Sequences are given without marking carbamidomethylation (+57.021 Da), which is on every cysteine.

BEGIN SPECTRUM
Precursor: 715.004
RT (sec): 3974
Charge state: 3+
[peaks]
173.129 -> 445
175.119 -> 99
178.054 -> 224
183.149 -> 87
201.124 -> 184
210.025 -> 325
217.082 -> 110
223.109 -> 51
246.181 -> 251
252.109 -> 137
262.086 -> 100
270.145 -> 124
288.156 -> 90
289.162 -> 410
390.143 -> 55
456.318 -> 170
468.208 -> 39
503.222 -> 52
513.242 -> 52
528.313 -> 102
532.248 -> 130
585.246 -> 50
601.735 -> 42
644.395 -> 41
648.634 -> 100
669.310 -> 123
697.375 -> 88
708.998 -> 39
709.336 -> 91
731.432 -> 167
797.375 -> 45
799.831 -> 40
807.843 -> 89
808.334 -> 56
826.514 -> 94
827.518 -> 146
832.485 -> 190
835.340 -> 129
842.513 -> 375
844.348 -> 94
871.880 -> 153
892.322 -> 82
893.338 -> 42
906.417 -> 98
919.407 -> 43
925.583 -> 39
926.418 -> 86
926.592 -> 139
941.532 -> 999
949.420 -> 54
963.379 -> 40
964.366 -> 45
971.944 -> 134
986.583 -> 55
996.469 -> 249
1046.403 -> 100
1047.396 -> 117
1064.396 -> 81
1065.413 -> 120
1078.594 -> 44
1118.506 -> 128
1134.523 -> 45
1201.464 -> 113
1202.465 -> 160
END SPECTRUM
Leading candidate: SISLKEEDTDVEQHQN(deam)NR, probability 0.95
Modifications: deamidation on N16; Molecular formula: C86H139N27O37; Theoretical neutral mass: 2141.9825 Da; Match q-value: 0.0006; From protein: LD30155p (lost, Q9VN21); Location: 277-294; Taxon: Drosophila melanogaster; Order not shown by the fragments: S1-I2, E6-D10, Q15-N16
Assigned peaks: 173.129 is a(2)+; 175.119 is y(1)+; 201.124 is b(2)+; 270.145 is b(3)-H2O+; 288.156 is b(3)+; 289.162 is y(2)+; 513.242 is y(8)++; 532.248 is y(4)+; 669.310 is y(5)+; 708.998 is parent-H2O+++; 709.336 is parent-NH3+++; 797.375 is y(6)+; 807.843 is y(13)++; 871.880 is y(14)++; 919.407 is b(16)-NH3++; 926.418 is y(7)+; 971.944 is y(16)++

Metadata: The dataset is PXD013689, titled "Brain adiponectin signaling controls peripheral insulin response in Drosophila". Sampled organism(s): Drosophila melanogaster. Conditions of this sample: material: whole larvae lysate; extract: anti-Myc immunoprecipitation. Peptides were generated by digestion with trypsin. These spectra were measured on Q Exactive.